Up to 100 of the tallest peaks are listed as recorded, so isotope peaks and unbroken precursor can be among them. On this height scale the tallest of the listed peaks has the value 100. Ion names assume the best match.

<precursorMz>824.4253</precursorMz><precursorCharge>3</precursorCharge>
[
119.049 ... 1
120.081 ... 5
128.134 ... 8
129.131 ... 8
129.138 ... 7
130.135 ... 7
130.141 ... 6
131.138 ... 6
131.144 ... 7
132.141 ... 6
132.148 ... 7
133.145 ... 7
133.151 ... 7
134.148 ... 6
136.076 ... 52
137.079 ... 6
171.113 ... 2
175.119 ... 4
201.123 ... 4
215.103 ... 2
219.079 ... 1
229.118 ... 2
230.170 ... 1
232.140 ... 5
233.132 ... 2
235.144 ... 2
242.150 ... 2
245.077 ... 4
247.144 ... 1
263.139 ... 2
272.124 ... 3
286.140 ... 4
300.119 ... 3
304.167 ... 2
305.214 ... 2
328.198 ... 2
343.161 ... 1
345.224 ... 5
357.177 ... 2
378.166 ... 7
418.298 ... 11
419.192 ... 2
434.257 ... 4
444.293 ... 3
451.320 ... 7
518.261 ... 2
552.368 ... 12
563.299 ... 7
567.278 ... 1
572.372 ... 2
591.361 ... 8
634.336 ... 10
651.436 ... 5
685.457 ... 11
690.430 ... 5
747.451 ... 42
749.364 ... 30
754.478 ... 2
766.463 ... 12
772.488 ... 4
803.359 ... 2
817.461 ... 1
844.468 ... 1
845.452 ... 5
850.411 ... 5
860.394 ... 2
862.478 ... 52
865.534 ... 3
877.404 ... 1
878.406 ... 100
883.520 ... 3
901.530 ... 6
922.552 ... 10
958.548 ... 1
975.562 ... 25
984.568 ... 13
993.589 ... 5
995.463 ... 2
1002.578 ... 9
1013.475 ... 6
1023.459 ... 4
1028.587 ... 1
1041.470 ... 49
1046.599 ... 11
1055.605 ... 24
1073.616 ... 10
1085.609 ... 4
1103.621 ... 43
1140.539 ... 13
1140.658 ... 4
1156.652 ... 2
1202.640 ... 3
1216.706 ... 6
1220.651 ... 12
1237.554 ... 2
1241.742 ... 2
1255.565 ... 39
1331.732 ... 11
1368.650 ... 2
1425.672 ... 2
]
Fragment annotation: 175.119 y1 +R, 232.140 y2 +G, 345.224 y3 +L, 444.293 y4 +V, 591.361 y5 +F, 690.430 y6 +V, 747.451 y7 +G, 862.478 y8 +N[+0.9840], 975.562 y9 +L, 1046.599 y10 +A, 1103.621 y11 +G, 1216.706 y12 +I, 1331.732 y13 +D, 434.257 b1 +[+304.2071]-E, 563.299 b2 +E, 634.336 b3 +A, 749.364 b4 +D, 878.406 b5 +E, 1041.470 b6 +Y, 1140.539 b7 +V, 1255.565 b8 +D, 1368.650 b9 +I, 1425.672 b10 +G, 328.198 y3-NH3, 845.452 y8-NH3, 860.394 b5-H2O, 1023.459 b6-H2O, 1237.554 b8-H2O, 850.411 a5, 1013.475 a6, 171.113 IG internal, 201.123 DI-CO internal, 215.103 VD internal, 229.118 DI internal, 235.144 YV-CO internal, 242.150 IGA internal, 245.077 DE internal, 247.144 VF internal, 263.139 YV internal, 272.124 N[+0.9840]GV internal, 286.140 DIG internal, 304.167 GVF internal, 357.177 DIGA internal, 378.166 YVD internal, 419.192 N[+0.9840]GVF internal, 120.081 immonium F, 136.076 immonium Y, 305.214 intact tag, 128.134 tag reporter, 129.131 tag reporter, 129.138 tag reporter, 130.135 tag reporter, 130.141 tag reporter, 131.138 tag reporter, 131.144 tag reporter, 132.141 tag reporter, 132.148 tag reporter, 133.145 tag reporter, 133.151 tag reporter, 134.148 tag reporter, 137.079 immonium Y isotope
Top candidate: [+304.2071]-EEADEYVDIGALN[+0.9840]GVFVLGR
How sure: high
Next best: -
Calculated monoisotopic mass: 2470.2552 Da | Precursor mass error: -0.5 ppm | Matched intensity: 78% | Backbone bonds with an ion: 19 of 19 | From protein: ATP-citrate synthase (Acly, P16638) | Residues: 1045-1064

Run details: Taxonomy: Rattus norvegicus. The sample: material: hippocampus; time: aged (70 weeks old at start); tmt mix: ethanol gavage and water gavage rats; fraction: 14. The proteins underwent trypsin digestion. These spectra were measured on Q Exactive HF.